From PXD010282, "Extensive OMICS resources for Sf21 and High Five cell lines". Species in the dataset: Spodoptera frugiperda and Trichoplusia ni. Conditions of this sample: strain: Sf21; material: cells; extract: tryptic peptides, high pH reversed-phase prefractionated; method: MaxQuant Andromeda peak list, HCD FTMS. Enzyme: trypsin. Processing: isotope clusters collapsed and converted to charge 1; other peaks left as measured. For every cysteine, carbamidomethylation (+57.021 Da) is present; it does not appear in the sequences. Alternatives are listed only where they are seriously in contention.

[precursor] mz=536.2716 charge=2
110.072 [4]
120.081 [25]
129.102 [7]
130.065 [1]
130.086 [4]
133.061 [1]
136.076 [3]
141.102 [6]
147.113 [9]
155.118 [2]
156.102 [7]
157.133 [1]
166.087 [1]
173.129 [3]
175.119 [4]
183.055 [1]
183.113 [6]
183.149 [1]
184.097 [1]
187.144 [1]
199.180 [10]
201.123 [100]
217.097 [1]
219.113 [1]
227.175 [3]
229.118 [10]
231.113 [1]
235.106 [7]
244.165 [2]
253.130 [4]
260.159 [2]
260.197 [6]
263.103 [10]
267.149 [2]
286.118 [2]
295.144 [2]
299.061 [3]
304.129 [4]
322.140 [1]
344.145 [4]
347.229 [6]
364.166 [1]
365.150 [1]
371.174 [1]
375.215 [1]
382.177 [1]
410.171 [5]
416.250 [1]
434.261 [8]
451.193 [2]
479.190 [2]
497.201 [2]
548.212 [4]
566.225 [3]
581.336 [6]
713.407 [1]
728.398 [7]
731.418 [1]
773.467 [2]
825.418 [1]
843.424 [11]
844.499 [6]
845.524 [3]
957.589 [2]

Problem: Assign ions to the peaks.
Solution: a2 at 201.123; immonium F at 120.081; y7 at 843.424; int. DF at 263.103; b2 at 229.118; y1 at 147.113; y4 at 434.261; int. FS at 235.106; y6 at 728.398; y1-H2O at 129.102; y3 at 347.229; y2 at 260.197; int. DFF at 410.171; y1-NH3 at 130.086; b3 at 344.145; int. FSS-H2O at 304.129; int. DFFS at 497.201; int. FF at 295.144; int. FF-CO at 267.149; int. FS-H2O at 217.097; int. FFS at 382.177; y4-H2O at 416.250; y7-H2O at 825.418; int. FSS at 322.140; int. FFS-H2O at 364.166

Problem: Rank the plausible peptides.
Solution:
#1 DIDFFSSIK (99%)

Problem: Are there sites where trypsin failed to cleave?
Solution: No, none.

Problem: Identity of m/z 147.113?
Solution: You are looking at y1 at m/z 147.113, which corresponds to the last residue (K), charge 1+.